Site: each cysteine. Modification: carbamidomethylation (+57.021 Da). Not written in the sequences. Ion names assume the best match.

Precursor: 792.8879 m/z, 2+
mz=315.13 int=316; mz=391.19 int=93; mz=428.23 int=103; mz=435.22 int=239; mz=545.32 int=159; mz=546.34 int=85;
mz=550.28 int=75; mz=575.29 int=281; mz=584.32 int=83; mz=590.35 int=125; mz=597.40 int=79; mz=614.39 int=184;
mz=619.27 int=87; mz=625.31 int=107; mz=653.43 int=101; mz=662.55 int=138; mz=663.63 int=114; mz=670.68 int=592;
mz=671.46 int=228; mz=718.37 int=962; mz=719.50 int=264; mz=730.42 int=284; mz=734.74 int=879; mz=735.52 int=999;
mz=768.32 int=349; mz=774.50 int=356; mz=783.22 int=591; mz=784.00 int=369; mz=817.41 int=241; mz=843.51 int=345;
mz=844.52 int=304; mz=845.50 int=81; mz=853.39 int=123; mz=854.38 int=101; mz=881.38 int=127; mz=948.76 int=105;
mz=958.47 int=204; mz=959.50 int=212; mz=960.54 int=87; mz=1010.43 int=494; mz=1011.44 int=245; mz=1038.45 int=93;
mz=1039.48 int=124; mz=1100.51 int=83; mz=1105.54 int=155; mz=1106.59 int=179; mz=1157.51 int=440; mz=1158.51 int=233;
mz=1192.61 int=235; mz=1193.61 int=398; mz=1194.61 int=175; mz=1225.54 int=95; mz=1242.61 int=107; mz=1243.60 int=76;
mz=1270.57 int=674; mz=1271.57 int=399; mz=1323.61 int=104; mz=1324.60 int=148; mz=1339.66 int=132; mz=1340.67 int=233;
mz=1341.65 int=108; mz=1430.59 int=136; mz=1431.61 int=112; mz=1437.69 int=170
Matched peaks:
y(2) +CK[+8.0142] 315.13
y(3) +I 428.23
y(4) +F 575.29
y(6) +IE 817.41
y(9)^2 +R[+10.0083]ED 614.39
y(11)^2 +IE 735.52
b(5) 653.43
b(6) +D 768.32
b(7) +I 881.38
b(8) +E 1010.43
b(9) +F 1157.51
b(10) +I 1270.57
b(11) +C 1430.59
y(10)-17 1339.66
a(5) 625.31
a(7) 853.39
a(10) 1242.61
b(8) 13C 1011.44
b(9) 13C 1158.51
b(10) 13C 1271.57
b(11) 13C 1431.61
Suggested sequence: DIER[+10.0083]EDIEFICK[+8.0142] - 0.99
PTMs: a heavy SILAC label on R4 and a heavy SILAC label on K12
Elemental formula: C55[13C]12H107N11[15N]6O24S
Precursor mass error: -0.5 ppm
Explained intensity: 38%
From protein: T-complex protein 1 subunit delta (CCT4, P50991)
Position in protein: 327-338
Species: Homo sapiens
Order not shown by the fragments: I2-E3, R4-E5

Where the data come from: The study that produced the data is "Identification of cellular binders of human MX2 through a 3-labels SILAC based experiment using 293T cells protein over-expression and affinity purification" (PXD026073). Organism of origin: Homo sapiens. Recorded for this sample: strain: 293T; material: cell lysate; extract: streptavidin affinity purification. Protease for the digest: trypsin. Acquisition instrument: LTQ Orbitrap Velos. MS2 resolution: low (0.5 m/z tolerance).